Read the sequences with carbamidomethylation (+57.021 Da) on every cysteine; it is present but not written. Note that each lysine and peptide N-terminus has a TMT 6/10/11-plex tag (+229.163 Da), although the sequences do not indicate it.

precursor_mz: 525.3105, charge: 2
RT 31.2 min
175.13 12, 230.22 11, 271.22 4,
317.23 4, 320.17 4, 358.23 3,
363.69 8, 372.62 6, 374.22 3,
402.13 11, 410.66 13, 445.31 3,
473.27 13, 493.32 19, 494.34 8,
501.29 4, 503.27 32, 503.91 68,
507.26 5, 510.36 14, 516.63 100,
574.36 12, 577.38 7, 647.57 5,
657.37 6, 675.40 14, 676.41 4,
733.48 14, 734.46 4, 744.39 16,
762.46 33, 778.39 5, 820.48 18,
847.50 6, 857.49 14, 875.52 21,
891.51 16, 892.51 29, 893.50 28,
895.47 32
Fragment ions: 175.13 [y1]; 271.22 [y2-NH3]; 317.23 [b1]; 374.22 [b2]; 445.31 [a3]; 473.27 [b3]; 516.63 [p-H2O 2+]; 574.36 [b4]; 577.38 [y5]; 657.37 [b5-H2O]; 675.40 [b5]; 733.48 [y7]; 744.39 [b6-H2O]; 762.46 [b6]; 847.50 [a7]; 857.49 [b7-H2O]; 875.52 [b7]
Putative IDs: {"SGVTTSLR": "99%"}
Elemental formula: C41[13C]4H81N12[15N]O15
Error: -1.4 ppm
Explained intensity: 45%
Neutral mass: 1048.606 Da

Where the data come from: Sample organism: Homo sapiens. Sample details: fraction: 17. Proteolytic enzyme: trypsin. Instrument used: Orbitrap Fusion Lumos. Fragmentation used: CID. Low-resolution MS/MS; allow 0.5 m/z on fragment masses.